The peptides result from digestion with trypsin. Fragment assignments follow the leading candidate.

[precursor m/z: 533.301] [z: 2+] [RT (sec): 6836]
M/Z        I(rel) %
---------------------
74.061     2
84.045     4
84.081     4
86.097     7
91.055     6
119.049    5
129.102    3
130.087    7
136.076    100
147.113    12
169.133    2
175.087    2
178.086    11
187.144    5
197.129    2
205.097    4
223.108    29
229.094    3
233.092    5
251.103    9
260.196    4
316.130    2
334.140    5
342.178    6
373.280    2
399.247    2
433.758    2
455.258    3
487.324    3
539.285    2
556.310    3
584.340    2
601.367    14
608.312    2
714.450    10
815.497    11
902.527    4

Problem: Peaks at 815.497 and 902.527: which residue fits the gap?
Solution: Measured gap 87.030 versus residue mass 87.032: a match to serine (S).

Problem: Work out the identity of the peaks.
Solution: 147.113 is y1 +K, 260.196 is y2 +I, 373.280 is y3 +L, 487.324 is y4 +N, 601.367 is y5 +N, 714.450 is y6 +L, 815.497 is y7 +T, 902.527 is y8 +S, 251.103 is b2 +YS, 129.102 is y1-H2O, 130.087 is y1-NH3, 584.340 is y5-NH3, 399.247 is y7-H2O²⁺, 233.092 is b2-H2O, 334.140 is b3-H2O, 223.108 is a2, 229.094 is int(NN), 342.178 is int(LNN), 455.258 is int(LNNL), 74.061 is imm. T, 84.081 is imm. K-NH3, 86.097 is imm. L/I, 136.076 is imm. Y

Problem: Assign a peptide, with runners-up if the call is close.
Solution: YSTLNNLIK
Confidence: near certain, 99%

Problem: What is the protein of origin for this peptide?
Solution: SabA N-terminal extracellular adhesion domain-containing protein (F7218_06440, A0A7K1P1J1, Helicobacter pylori), residues 63 to 71; it is shared, with other genes numbering 2.

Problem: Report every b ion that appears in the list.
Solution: b2.

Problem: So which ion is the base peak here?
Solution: m/z 136.076, ion imm. Y, the immonium ion of tyrosine.

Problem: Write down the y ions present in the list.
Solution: y1, y2, y3, y4, y5, y6, y7 and y8.